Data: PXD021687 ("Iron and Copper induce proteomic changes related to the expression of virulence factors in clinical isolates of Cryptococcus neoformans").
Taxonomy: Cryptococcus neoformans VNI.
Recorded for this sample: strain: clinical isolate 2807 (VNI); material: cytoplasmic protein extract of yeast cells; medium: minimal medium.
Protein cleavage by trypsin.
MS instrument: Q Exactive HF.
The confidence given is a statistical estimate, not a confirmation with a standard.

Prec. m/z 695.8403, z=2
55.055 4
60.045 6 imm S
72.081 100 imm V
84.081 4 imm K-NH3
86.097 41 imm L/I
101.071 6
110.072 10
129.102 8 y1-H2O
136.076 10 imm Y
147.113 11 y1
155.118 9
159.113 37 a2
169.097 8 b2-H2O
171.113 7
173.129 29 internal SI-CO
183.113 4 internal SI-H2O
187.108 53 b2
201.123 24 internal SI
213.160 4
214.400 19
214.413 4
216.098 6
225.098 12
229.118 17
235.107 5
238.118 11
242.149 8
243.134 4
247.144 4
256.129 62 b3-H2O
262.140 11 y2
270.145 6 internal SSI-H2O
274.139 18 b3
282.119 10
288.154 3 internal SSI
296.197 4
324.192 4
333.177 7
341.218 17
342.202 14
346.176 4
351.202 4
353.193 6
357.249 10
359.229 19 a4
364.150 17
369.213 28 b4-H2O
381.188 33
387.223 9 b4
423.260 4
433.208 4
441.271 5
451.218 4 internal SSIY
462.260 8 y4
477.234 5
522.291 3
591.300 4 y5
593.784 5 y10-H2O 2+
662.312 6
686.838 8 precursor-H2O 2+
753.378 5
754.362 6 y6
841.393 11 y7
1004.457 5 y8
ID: VSSIYSYETVDK
P(correct): 99%
Also possible: -
Modified residues: none; Elemental formula: C62H95N13O23; Monoisotopic mass: 1389.6664 Da; Share of listed intensity explained: 65%; Cleavages seen: 9 of 11; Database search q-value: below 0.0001; Protein match: Sulfide:quinone oxidoreductase, mitochondrial (CNAG_01981, J9W230); Species: Cryptococcus neoformans; Neutral mass: 1389.666 Da; Order not shown by the fragments: V1-S2, T9-V10